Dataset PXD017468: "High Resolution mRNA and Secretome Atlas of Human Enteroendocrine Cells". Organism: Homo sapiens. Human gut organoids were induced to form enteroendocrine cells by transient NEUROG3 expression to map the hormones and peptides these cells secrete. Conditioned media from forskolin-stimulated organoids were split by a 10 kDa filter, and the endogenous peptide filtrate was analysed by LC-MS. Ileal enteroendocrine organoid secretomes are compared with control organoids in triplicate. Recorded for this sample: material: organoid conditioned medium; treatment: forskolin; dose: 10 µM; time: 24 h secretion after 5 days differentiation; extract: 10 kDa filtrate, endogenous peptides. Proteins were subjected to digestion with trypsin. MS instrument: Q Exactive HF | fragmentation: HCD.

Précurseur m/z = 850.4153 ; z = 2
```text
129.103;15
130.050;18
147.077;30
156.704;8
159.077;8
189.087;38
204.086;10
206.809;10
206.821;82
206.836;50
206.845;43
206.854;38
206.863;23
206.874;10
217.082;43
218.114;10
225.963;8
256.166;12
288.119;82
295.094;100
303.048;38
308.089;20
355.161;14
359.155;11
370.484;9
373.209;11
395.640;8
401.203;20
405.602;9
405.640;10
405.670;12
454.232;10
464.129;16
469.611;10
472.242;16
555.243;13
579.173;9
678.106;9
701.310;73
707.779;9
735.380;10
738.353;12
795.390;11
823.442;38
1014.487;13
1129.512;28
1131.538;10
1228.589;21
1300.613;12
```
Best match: SEALAVDGAGKPGAEEAQ (confidence 0.99)
Modified residues: none | Molecular formula: C70H114N20O29 | Precursor error: +5.9 ppm | Bonds covered: 9 of 17 | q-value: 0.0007 | From protein: Chromogranin-A (CHGA, P10645) | Location: 272-289 | Termini: one end was not made by the enzyme | Residues the ladder does not order: S1-E2, G8-K11, P12-E16
Fragment matches:
| m/z | ion |
|---|---|
| 130.050 | y1-NH3 |
| 147.077 | y1 |
| 189.087 | a2 |
| 217.082 | b2 |
| 218.114 | y2 |
| 256.166 | int ALA |
| 288.119 | b3 |
| 355.161 | int PGAE |
| 373.209 | a4 |
| 401.203 | b4 |
| 454.232 | b5-H2O |
| 472.242 | b5 |
| 555.243 | int PGAEEA |
| 701.310 | y7 |
| 1014.487 | y11 |
| 1129.512 | y12 |
| 1228.589 | y13 |